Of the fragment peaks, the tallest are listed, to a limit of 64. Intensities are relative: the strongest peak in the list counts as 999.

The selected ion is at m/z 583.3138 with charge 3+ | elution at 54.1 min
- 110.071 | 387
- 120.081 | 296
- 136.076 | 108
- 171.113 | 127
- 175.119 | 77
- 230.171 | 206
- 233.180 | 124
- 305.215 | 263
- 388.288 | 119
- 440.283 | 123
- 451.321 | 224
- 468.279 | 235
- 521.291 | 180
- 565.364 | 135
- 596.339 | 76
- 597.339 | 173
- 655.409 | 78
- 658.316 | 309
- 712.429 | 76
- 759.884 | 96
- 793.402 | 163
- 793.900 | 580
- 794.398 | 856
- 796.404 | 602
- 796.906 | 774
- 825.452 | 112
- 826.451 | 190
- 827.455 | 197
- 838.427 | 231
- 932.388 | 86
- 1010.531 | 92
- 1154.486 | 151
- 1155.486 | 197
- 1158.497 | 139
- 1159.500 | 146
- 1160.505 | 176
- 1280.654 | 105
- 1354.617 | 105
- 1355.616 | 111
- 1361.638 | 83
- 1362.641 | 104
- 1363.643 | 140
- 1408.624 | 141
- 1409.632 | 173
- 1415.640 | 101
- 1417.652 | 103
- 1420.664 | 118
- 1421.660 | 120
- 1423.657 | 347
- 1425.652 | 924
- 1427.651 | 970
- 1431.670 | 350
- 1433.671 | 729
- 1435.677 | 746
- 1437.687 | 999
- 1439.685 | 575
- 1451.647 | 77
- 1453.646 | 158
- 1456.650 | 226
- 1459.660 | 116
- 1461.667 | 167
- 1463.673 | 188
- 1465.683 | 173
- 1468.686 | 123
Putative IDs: unidentified
Neutral mass: 1746.920 Da

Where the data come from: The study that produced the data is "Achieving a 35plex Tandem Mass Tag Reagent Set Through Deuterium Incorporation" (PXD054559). The sample was obtained from Homo sapiens. Sample conditions: material: cells. The digestion used trypsin. Fragmented using HCD.